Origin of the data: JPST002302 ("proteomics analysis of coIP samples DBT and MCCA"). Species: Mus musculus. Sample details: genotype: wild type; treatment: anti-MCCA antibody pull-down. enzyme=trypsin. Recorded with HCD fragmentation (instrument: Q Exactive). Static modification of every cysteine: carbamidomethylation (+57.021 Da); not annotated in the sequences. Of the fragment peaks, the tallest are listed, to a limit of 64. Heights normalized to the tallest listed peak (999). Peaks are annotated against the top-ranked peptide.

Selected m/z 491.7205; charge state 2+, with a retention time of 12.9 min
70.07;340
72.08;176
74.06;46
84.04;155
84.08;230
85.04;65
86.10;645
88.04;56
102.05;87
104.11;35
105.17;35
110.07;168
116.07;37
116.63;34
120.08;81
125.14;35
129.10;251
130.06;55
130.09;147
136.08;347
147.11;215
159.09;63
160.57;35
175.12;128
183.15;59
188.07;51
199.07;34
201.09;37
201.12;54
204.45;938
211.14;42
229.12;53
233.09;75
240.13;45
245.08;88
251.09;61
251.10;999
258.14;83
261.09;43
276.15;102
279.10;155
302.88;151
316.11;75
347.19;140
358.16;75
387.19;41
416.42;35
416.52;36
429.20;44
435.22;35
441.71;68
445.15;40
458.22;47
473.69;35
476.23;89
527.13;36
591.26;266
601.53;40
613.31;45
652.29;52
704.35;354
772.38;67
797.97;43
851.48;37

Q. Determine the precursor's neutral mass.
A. 981.426 Da, obtained as 2 × (m/z − 1.00728).

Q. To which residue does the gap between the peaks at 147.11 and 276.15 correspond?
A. Gap of 129.04 observed, consistent with residue mass 129.04 for glutamate (E).

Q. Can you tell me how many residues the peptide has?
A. The peptide has 8 residues.

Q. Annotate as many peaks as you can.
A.
y1 +K	147.11
y2 +E	276.15
y3 +A	347.19
y4 +E	476.23
y5 +D	591.26
y6 +I	704.35
b2 +DY	279.10
y1-H2O	129.10
y1-NH3	130.09
y2-H2O	258.14
y4-H2O	458.22
b2-H2O	261.09
a1	88.04
a2	251.10
EA internal	201.09
ID-CO internal	201.12
ID internal	229.12
DE internal	245.08
DEA internal	316.11
IDE internal	358.16
IDEA internal	429.20
DEAE internal	445.15
Imm-E-H2O	84.04
Imm-K-NH3	84.08
Imm-L/I	86.10
Imm-E	102.05
Imm-Y	136.08

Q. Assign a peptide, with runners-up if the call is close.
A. DYIDEAEK
Est. probability: 99%
Other candidates: none in contention

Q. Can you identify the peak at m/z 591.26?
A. The m/z 591.26 peak is y5, meaning the last 5 residues (DEAEK), charge 1+.

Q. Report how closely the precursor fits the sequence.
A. Calculated m/z: 491.7218; error: -2.7 ppm.

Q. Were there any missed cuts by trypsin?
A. Zero missed sites.